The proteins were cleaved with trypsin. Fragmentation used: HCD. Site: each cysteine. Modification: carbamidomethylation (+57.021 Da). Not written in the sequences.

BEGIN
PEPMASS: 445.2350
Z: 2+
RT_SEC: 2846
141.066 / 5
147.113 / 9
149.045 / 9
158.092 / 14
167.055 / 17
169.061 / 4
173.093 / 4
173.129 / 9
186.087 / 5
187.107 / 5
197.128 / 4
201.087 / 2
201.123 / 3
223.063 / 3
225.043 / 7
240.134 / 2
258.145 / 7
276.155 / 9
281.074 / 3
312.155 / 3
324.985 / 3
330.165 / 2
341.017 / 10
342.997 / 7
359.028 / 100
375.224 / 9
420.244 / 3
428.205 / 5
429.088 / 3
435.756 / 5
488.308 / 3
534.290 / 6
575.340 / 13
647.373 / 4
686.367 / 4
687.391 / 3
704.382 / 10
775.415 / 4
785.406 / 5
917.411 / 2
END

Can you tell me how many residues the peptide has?
Residues: 8.

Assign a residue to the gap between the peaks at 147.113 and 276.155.
Peak-to-peak difference 129.042; matches glutamate (E), residue mass 129.043.

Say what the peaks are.
147.113 = y1; 158.092 = a2; 169.061 = b2-NH3; 186.087 = b2; 258.145 = y2-H2O; 276.155 = y2; 312.155 = internal ESL-H2O; 330.165 = internal ESL; 375.224 = y3; 488.308 = y4; 575.340 = y5; 686.367 = y6-H2O; 704.382 = y6; 775.415 = y7

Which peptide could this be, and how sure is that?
{"NAESLVEK": 0.99}

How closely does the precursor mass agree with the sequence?
Using the theoretical m/z of 445.2349, one obtains an error of +0.2 ppm.

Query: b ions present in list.
b2.